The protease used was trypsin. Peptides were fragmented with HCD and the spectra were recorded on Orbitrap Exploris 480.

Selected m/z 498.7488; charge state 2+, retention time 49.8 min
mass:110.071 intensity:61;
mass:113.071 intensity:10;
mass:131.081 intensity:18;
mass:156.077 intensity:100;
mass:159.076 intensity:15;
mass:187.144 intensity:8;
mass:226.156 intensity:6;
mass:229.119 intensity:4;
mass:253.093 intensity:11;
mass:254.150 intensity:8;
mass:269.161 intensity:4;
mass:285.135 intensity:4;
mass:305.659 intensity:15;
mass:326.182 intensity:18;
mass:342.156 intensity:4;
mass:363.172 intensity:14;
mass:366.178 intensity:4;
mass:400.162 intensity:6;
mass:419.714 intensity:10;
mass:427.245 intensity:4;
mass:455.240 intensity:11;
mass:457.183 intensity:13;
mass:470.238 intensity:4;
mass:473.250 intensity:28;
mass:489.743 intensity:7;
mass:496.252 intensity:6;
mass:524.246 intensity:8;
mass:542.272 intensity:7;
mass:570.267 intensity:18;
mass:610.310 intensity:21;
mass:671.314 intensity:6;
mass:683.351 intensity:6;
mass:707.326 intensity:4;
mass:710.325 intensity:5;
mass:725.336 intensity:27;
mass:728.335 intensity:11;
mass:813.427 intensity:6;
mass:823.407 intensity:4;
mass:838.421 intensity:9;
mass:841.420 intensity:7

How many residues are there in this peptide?
Number of residues: 9.

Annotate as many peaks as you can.
156.08,y1 +H
269.16,y2 +L
326.18,y3 +G
473.25,y4 +F
610.31,y5 +H
305.66,y5++
725.34,y6 +D
363.17,y6++
838.42,y7 +I
419.71,y7++
470.24,y8++ +T
159.08,b2 +GT
524.25,b5 +IDH
671.31,b6 +F
728.34,b7 +G
841.42,b8 +L
455.24,y4-H2O
707.33,y6-H2O
254.15,b3-H2O
710.33,b7-H2O
823.41,b8-H2O
131.08,a2
496.25,a5
813.43,a8
489.74,precursor-H2O++
229.12,ID internal
253.09,DH internal
285.14,HF internal
342.16,HFG internal
366.18,IDH internal
400.16,DHF internal
457.18,DHFG internal
110.07,Imm-H

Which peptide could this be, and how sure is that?
GTIDHFGLH
Certainty: 99%
Could also be: none in contention